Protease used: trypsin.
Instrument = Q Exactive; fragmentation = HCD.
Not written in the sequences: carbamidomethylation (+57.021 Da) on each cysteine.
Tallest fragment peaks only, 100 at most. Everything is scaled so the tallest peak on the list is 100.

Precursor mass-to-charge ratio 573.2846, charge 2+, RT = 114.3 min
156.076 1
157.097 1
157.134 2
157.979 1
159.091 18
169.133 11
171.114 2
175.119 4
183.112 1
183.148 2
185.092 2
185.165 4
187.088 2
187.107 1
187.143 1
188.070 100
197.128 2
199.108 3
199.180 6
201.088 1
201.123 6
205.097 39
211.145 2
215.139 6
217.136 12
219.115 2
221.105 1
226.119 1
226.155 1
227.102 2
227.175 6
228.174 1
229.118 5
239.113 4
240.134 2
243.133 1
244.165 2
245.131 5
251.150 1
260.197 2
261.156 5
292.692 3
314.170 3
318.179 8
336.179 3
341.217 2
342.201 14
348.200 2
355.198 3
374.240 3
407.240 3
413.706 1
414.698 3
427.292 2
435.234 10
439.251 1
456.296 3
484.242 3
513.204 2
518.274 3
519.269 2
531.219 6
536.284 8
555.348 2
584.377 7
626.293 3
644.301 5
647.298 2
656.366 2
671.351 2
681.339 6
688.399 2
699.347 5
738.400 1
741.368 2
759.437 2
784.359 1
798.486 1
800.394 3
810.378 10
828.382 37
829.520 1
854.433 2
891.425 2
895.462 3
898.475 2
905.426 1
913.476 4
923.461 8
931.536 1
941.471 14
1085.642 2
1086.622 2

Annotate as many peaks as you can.
- 205.10: y1 +W
- 318.18: y2 +L
- 185.09: b2 +SP
- 435.23: b4 +IH
- 536.28: b5 +T
- 699.35: b6 +Y
- 828.38: b7 +E
- 414.70: b7^2
- 941.47: b8 +L
- 187.09: y1-H2O
- 518.27: b5-H2O
- 681.34: b6-H2O
- 810.38: b7-H2O
- 923.46: b8-H2O
- 157.10: a2
- 407.24: a4
- 671.35: a6
- 800.39: a7
- 913.48: a8
- 348.20: int PIH
- 531.22: int HTYE
- 159.09: imm(W)

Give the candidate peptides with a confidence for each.
SPIHTYELW (prob. 0.99)

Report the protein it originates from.
Pyruvate carboxylase c-terminal domain (pycA, O67484), residues 171 to 179.

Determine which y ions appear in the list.
y1 and y2.